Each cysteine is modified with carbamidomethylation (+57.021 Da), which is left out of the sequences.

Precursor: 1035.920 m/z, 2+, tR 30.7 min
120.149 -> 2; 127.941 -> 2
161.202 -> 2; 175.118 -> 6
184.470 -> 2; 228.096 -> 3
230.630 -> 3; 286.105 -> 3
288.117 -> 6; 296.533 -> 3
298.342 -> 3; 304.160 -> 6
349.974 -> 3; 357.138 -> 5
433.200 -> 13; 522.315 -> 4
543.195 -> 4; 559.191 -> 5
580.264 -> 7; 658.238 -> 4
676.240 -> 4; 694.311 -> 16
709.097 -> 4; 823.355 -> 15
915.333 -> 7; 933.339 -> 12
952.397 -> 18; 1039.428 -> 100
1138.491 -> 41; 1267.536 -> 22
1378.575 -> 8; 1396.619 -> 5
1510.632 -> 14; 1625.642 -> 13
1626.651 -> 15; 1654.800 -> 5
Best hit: ASSEADDQEVSEENFEER, secure, 99%
Molecular formula: C82H123N23O40; Calculated monoisotopic mass: 2069.8298 Da; Explained intensity: 87%; Bonds covered: 13 of 17; Observed mass: 2069.825 Da
Identified fragments: 175.118 = y1; 228.096 = b3-H2O; 288.117 = internal SEA; 304.160 = y2; 357.138 = b4-H2O; 433.200 = y3; 543.195 = b6-H2O; 580.264 = y4; 676.240 = b7; 694.311 = y5; 823.355 = y6; 915.333 = b9-H2O; 933.339 = b9; 952.397 = y7; 1039.428 = y8; 1138.491 = y9; 1267.536 = y10; 1378.575 = y11-NH3; 1510.632 = y12; 1625.642 = y13; 1626.651 = y13 isotope

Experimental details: The material is from Homo sapiens. Fragmentation | HCD.